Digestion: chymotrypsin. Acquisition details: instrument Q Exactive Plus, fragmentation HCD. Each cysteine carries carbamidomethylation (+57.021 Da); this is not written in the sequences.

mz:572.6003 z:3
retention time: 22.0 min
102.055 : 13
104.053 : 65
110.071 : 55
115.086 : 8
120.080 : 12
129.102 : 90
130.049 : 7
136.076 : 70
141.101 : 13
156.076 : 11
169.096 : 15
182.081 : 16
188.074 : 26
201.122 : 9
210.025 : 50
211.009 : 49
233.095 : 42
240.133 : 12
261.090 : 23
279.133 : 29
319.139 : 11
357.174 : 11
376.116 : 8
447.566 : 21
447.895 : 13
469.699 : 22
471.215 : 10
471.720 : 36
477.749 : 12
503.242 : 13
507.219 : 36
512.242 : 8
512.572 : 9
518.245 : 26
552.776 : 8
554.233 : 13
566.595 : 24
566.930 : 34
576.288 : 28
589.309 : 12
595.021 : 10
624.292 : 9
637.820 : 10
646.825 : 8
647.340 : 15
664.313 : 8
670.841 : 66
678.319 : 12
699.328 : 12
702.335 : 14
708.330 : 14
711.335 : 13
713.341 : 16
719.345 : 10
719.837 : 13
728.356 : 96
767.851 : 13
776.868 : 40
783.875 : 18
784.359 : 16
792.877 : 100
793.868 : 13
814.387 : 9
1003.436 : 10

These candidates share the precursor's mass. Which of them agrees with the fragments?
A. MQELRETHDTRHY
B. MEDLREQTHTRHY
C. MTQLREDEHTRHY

Best fit: B

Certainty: 0.99
Marked peaks: imm. E (102.055) | imm. M (104.053) | imm. H (110.071) | imm. Y (136.076) | y1 (182.081) | a2 (233.095) | b2 (261.090) | y2 (319.139) | y5 2+ (357.174) | b3 (376.116) | y10 3+ (447.566) | prec-H2O 3+ (566.595) | prec-NH3 3+ (566.930) | y4 (576.288) | y10 2+ (670.841) | b11 2+ (699.328) | y5 (713.341) | y11-H2O 2+ (719.345) | y11-NH3 2+ (719.837) | y11 2+ (728.356) | b12 2+ (767.851) | y12-H2O 2+ (783.875) | y12-NH3 2+ (784.359) | y12 2+ (792.877) | y6 (814.387) | b8 (1003.436)